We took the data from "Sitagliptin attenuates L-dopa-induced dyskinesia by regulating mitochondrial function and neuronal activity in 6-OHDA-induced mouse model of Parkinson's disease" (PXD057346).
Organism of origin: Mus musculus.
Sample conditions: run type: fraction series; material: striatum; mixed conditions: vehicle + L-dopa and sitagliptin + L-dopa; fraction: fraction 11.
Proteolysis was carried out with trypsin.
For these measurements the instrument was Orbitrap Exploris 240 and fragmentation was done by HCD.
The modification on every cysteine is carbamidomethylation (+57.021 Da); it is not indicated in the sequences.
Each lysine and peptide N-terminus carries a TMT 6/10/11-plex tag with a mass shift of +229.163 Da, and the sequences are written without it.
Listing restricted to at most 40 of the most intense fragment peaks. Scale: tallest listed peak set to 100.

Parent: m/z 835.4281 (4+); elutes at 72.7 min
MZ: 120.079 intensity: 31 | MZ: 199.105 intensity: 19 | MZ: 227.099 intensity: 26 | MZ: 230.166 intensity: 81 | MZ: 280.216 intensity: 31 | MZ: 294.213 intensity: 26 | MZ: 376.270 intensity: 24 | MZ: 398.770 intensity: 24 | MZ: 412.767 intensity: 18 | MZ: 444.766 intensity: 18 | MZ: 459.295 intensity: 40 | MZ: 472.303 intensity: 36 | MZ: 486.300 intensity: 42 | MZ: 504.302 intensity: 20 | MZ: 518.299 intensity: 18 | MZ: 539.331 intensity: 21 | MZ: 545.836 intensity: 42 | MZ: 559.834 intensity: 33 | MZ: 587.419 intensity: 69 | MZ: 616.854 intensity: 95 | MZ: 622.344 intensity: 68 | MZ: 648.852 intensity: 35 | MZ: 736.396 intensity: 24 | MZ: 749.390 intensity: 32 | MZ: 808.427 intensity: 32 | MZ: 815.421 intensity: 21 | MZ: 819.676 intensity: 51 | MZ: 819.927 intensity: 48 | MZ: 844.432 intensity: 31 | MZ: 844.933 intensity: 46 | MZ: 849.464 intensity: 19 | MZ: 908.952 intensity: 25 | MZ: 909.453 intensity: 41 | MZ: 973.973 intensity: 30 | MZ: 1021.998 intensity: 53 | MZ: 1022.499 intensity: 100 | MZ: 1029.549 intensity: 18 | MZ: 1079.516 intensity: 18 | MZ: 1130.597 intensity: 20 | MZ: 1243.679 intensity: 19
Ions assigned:
y1 376.27
y2 539.33
y6 1029.55
y7 1130.60
y8 1243.68
y8²⁺ 622.34
y10²⁺ 736.40
y12²⁺ 844.43
y13²⁺ 908.95
y15²⁺ 1022.00
b1 587.42
b1²⁺ 294.21
b4²⁺ 444.77
b5²⁺ 518.30
b7²⁺ 648.85
y5-NH3 849.46
imm. F 120.08
tag ion 230.17
y12²⁺ M+1 844.93
y13²⁺ M+1 909.45
y15²⁺ M+1 1022.50
ID: KPGM[+15.9949]FFNPEESELDLTYGNRYK (confidence 99%)
Modified residues: oxidation on M4
Molecular formula: C143[13C]12H235N32[15N]3O44S
Calculated mass: 3337.7261 Da
Backbone bonds with an ion: 12 of 21
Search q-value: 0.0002
Measured neutral mass: 3337.683 Da